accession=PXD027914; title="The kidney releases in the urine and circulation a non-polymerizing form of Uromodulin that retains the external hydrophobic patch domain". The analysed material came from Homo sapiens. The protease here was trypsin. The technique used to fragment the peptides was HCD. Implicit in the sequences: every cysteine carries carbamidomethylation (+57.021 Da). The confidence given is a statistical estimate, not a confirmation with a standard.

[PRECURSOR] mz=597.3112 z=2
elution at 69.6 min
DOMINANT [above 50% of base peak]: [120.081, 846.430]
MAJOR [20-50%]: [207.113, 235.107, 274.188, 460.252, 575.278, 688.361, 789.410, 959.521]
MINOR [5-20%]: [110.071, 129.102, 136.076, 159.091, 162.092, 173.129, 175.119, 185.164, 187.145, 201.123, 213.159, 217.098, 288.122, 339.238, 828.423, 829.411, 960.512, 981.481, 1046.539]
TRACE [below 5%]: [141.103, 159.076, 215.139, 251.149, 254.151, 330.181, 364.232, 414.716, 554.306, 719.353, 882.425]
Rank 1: FSIGTIDGEVR (confidence 99%)
PTMs: none | Calculated monoisotopic mass: 1192.6088 Da | Precursor mass error: -0.8 ppm | Source protein: Protocadherin Fat 4 (FAT4, Q6V0I7) | Protein positions: 2097-2107 | Organism: Homo sapiens | Measured neutral mass: 1192.608 Da | Order taken from the database: G8-E9
Assignments:
- 846.430: y8
- 120.081: F immonium
- 460.252: y4
- 207.113: a2
- 575.278: y5
- 235.107: b2
- 959.521: y9
- 688.361: y6
- 274.188: y2
- 789.410: y7
- 173.129: int. SI-CO
- 828.423: y8-H2O
- 175.119: y1
- 1046.539: y10
- 829.411: y8-NH3
- 217.098: b2-H2O
- 201.123: int. SI
- 187.145: int. TI-CO
- 330.181: b3-H2O
- 159.076: int. GT
- 215.139: int. TI
- 414.716: y8-H2O++